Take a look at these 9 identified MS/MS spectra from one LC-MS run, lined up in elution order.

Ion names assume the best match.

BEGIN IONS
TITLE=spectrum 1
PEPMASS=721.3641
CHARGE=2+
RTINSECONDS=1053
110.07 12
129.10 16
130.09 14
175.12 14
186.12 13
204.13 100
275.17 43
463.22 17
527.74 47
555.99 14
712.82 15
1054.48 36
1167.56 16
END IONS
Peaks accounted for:
204.13	y_2
275.17	y_3
463.22	b_9^2+
1054.48	b_10
527.74	b_10^2+
1167.56	b_11
129.10	y_1-H2O
130.09	y_1-NH3
186.12	y_2-H2O
110.07	immonium H
Peptide: RGMHAETAAELAGK [90%]
Calculated monoisotopic mass: 1440.7143 Da
Precursor error: -0.5 ppm
Observed mass: 1440.714 Da

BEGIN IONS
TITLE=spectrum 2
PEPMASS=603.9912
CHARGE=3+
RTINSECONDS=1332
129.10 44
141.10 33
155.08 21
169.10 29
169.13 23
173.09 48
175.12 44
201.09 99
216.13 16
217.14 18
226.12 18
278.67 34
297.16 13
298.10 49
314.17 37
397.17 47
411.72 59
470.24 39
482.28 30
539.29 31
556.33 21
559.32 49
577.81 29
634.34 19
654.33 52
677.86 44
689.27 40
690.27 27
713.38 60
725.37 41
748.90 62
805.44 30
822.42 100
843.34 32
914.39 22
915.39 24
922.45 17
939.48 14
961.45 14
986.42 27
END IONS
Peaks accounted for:
175.12	y_1
556.33	y_4
278.67	y_4^2+
939.48	y_9
470.24	y_9^2+
577.81	y_11^2+
634.34	y_12^2+
677.86	y_13^2+
713.38	y_14^2+
748.90	y_15^2+
805.44	y_16^2+
201.09	b_2
314.17	b_3
654.33	y_5-NH3
922.45	y_9-NH3
173.09	a_2
155.08	internal PG
216.13	internal SK
Peptide: AEIAASLSKPGGGDQRPR [99%]
Calculated monoisotopic mass: 1808.9493 Da
Precursor error: +1.4 ppm
Observed mass: 1808.952 Da
Looks chimeric with: C(cam)HVYEPGAAPAGDVAHR [z=3] - b_2 298.10, b_3 397.17, y_4 482.28, b_5 689.27, y_7 725.37, y_8 822.42, b_7 843.34, b_8 914.39

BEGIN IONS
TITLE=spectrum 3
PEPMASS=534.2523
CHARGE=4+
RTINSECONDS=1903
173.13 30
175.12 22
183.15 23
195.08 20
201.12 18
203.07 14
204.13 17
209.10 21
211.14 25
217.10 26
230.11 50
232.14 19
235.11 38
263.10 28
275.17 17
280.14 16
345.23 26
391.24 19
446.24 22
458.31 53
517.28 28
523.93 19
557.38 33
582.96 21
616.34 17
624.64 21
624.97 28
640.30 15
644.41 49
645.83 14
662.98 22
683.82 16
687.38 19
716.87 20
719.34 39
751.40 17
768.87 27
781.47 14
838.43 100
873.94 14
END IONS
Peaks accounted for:
175.12	y_1
232.14	y_2
345.23	y_3
458.31	y_4
557.38	y_5
644.41	y_6
781.47	y_7
391.24	y_7^2+
645.83	y_12^2+
716.87	y_14^2+
523.93	y_15^3+
624.64	y_18^3+
662.98	y_19^3+
263.10	b_2
235.11	a_2
280.14	internal AAH
624.97	y_18^3+ isotope
Peptide: FDC(cam)AAHAAHEAGDHSVLIGR [99%]
Calculated monoisotopic mass: 2132.9810 Da
Precursor error: -0.4 ppm
Observed mass: 2132.980 Da
Looks chimeric with: LSDAPLVASHSC(cam)AHAVAPSSR [z=4] - b_2 201.12, y_4 446.24, y_5 517.28, y_6 616.34, y_7 687.38

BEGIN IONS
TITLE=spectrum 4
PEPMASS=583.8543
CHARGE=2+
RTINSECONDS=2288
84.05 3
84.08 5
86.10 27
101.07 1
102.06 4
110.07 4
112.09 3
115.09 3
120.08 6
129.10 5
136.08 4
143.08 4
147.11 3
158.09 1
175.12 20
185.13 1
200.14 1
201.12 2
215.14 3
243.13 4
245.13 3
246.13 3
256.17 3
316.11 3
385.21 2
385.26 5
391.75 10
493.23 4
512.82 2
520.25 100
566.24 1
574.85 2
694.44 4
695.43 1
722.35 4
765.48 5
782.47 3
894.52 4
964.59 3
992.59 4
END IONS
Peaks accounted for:
175.12	y_1
385.26	y_3
391.75	y_7^2+
512.82	y_9^2+
143.08	b_2
256.17	b_3
385.21	b_4
992.59	b_10
158.09	y_1-NH3
694.44	y_6-NH3
765.48	y_7-NH3
894.52	y_8-NH3
115.09	a_2
964.59	a_10
574.85	parent-H2O^2+
84.05	immonium E-H2O
86.10	immonium L/I
102.06	immonium E
112.09	immonium R-NH3
Peptide: AALEAGIRPIR [99%]
Calculated monoisotopic mass: 1165.6931 Da
Precursor error: +0.8 ppm
Observed mass: 1165.694 Da

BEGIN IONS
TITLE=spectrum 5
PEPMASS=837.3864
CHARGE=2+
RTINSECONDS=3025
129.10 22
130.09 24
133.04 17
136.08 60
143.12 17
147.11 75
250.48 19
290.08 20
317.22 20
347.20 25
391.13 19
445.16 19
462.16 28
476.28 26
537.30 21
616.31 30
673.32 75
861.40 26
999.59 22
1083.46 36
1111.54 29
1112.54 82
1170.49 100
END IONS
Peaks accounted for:
347.20	y_3
616.31	y_6
673.32	y_7
1083.46	y_10
1170.49	y_11
143.12	a_2
133.04	immonium C(cam)
136.08	immonium Y
Peptide: LGLGYSSC(cam)YGGPDTAR [90%]
Calculated monoisotopic mass: 1672.7515 Da
Precursor error: +4.0 ppm
Observed mass: 1672.758 Da

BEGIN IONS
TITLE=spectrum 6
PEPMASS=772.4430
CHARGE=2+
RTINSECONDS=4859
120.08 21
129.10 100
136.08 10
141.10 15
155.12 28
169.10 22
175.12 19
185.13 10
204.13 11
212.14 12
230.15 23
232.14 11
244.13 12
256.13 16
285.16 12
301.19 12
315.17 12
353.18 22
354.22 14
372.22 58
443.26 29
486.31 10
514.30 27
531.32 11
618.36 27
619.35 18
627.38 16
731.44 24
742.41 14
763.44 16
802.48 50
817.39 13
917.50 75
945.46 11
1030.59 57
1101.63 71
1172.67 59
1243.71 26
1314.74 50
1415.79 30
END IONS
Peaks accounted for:
175.12	y_1
531.32	y_5
618.36	y_6
731.44	y_7
802.48	y_8
917.50	y_9
1030.59	y_10
1101.63	y_11
1172.67	y_12
1243.71	y_13
1314.74	y_14
1415.79	y_15
230.15	b_2
301.19	b_3
372.22	b_4
443.26	b_5
514.30	b_6
627.38	b_7
742.41	b_8
212.14	b_2-H2O
354.22	b_4-H2O
486.31	a_6
763.44	parent-H2O^2+
185.13	internal AL
244.13	internal TAA
285.16	internal AAAA
315.17	internal TAAA
Peptide: KTAAAALDALSAVVSR [99%]
Calculated monoisotopic mass: 1542.8730 Da
Precursor error: -1.0 ppm
Observed mass: 1542.871 Da

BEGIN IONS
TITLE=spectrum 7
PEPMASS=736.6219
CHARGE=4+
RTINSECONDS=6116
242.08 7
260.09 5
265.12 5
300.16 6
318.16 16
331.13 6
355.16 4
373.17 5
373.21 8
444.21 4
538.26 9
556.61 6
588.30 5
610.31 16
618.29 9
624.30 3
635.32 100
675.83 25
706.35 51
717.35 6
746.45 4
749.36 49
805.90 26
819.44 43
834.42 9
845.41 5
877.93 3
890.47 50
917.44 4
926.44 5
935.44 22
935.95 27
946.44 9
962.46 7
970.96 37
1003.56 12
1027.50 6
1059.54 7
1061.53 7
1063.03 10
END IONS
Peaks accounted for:
538.26	y_4
635.32	y_5
318.16	y_5^2+
706.35	y_6
819.44	y_7
890.47	y_8
1003.56	y_9
610.31	b_13^2+
675.83	b_14^2+
749.36	b_15^2+
805.90	b_16^2+
834.42	b_17^2+
556.61	b_17^3+
877.93	b_18^2+
935.44	b_19^2+
970.96	b_20^2+
1027.50	b_21^2+
1063.03	b_22^2+
618.29	y_5-NH3
926.44	b_19-H2O^2+
242.08	internal GSD-H2O
260.09	internal GSD
300.16	internal DAI
331.13	internal GSDA
373.17	internal LGSD
935.95	b_19^2+ isotope
Peptide: KGSPLAVGHGEGEMFLGSDAIALAPFTDR [90%]
Calculated monoisotopic mass: 2942.4596 Da
Precursor error: -0.4 ppm
Observed mass: 2942.458 Da

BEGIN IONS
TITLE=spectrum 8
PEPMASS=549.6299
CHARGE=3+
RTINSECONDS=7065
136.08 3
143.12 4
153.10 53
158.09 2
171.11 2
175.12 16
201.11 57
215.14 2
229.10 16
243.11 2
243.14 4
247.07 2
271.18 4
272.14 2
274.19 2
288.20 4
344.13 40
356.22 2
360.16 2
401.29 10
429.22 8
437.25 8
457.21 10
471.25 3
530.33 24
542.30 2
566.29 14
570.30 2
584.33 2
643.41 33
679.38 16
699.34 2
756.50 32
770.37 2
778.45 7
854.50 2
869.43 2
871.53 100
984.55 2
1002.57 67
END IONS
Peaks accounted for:
175.12	y_1
274.19	y_2
437.25	y_3
566.29	y_4
679.38	y_5
778.45	y_6
171.11	b_2
770.37	b_7
869.43	b_8
158.09	y_1-NH3
153.10	b_2-H2O
143.12	a_2
136.08	immonium Y
Peptide: GLNQLDEVVLEYVR [99%]
Calculated monoisotopic mass: 1645.8675 Da
Precursor error: +0.2 ppm
Observed mass: 1645.868 Da

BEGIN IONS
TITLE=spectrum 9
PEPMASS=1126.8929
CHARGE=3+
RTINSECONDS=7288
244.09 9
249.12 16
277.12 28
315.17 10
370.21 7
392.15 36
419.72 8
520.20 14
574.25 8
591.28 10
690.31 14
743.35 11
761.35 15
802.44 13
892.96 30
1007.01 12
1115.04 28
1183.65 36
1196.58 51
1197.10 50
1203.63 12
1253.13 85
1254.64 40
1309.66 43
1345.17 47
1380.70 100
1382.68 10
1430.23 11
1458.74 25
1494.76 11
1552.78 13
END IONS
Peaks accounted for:
802.44	y_8
1183.65	y_12
892.96	y_18^2+
1007.01	y_20^2+
1115.04	y_22^2+
1196.58	y_23^2+
1253.13	y_24^2+
1309.66	y_25^2+
1345.17	y_26^2+
1380.70	y_27^2+
1430.23	y_28^2+
1458.74	y_29^2+
277.12	b_2
392.15	b_3
520.20	b_5
690.31	b_7
761.35	b_8
743.35	b_8-H2O
249.12	a_2
244.09	internal DAG
370.21	internal NIAA
Peptide: FEDAGVAAIIYTDIDRDGAMAGPNIAATEALAR [90%]
Calculated monoisotopic mass: 3377.6562 Da
Precursor error: +0.2 ppm
Observed mass: 3377.657 Da

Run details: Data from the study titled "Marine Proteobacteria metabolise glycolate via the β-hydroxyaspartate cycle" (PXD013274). Source organism: Paracoccus denitrificans PD1222. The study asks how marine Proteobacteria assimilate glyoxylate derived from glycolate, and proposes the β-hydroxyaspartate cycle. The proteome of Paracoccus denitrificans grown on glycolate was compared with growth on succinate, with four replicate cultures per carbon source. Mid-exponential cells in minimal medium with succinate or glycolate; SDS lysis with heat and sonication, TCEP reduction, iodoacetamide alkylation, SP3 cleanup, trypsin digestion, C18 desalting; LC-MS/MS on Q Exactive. Sample conditions: strain: PD1222; material: cells; time: mid-exponential phase; extract: SDS lysate, tryptic peptides (SP3). Proteins were proteolysed with trypsin. The peptides were measured on Q Exactive.